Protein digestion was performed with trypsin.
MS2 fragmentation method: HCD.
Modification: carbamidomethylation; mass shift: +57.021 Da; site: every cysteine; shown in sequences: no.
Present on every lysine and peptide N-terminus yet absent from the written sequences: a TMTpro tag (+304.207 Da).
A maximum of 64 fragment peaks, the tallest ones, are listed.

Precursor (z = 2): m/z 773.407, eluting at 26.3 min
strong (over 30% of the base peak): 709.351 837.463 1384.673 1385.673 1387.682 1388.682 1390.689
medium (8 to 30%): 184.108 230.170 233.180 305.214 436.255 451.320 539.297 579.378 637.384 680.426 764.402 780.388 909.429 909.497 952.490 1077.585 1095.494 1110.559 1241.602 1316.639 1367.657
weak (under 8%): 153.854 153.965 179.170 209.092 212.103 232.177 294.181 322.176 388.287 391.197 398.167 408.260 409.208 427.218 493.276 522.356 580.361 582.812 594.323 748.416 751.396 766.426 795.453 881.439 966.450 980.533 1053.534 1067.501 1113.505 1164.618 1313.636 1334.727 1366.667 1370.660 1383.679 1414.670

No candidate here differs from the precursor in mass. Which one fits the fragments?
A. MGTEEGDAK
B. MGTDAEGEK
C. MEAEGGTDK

Choice B (MGTDAEGEK). The counts of b and y ions that match are 11 for A, 16 for B and 4 for C.

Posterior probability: 0.99
Assignments: 305.214: intact tag, 408.260: a1, 436.255: b1, 451.320: y1, 493.276: b2, 580.361: y2, 594.323: b3, 637.384: y3, 709.351: b4, 748.416: y4-H2O, 764.402: prec-H2O^2, 766.426: y4, 780.388: b5, 837.463: y5, 881.439: a6, 909.429: b6, 952.490: y6, 966.450: b7, 1053.534: y7, 1067.501: a8, 1095.494: b8, 1110.559: y8